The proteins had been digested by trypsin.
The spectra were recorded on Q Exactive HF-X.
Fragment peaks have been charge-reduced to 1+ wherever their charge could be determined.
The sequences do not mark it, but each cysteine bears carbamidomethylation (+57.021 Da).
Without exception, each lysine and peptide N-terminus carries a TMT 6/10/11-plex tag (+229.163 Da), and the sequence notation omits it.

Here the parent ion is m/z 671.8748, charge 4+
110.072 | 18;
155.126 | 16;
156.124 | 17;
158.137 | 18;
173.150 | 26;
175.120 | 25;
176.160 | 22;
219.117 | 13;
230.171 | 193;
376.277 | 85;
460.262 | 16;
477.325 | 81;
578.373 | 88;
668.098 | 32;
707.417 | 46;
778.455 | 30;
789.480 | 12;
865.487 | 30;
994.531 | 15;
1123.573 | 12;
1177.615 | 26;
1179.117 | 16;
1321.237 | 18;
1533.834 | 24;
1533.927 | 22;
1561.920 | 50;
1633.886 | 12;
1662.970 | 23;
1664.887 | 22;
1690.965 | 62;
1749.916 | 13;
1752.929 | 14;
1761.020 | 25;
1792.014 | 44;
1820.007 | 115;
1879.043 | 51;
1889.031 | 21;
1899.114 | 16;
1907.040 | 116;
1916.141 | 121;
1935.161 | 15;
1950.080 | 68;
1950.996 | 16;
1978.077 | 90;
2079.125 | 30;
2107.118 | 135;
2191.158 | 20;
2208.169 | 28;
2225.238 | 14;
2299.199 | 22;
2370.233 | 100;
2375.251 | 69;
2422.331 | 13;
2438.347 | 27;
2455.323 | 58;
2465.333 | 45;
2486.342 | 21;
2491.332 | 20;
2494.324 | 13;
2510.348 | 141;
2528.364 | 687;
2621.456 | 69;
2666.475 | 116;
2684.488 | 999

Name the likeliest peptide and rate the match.
TENKGKSEEESAETTK
Chance of being right: 0.99
Competing matches: none

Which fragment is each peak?
tag ion = 230.171; y1+ = 376.277; b2+ = 460.262; y2+ = 477.325; y3+ = 578.373; y4+ = 707.417; y5+ = 778.455; y6+ = 865.487; y7+ = 994.531; y8+ = 1123.573; a8+ = 1533.927; b8+ = 1561.920; a9+ = 1662.970; b9+ = 1690.965; a10+ = 1792.014; b10+ = 1820.007; a11+ = 1879.043; b11-H2O+ = 1889.031; b11+ = 1907.040; a12+ = 1950.080; b12+ = 1978.077; a13+ = 2079.125; b13+ = 2107.118; b14-NH3+ = 2191.158; b14+ = 2208.169; y14+ = 2225.238; precursor+ = 2684.488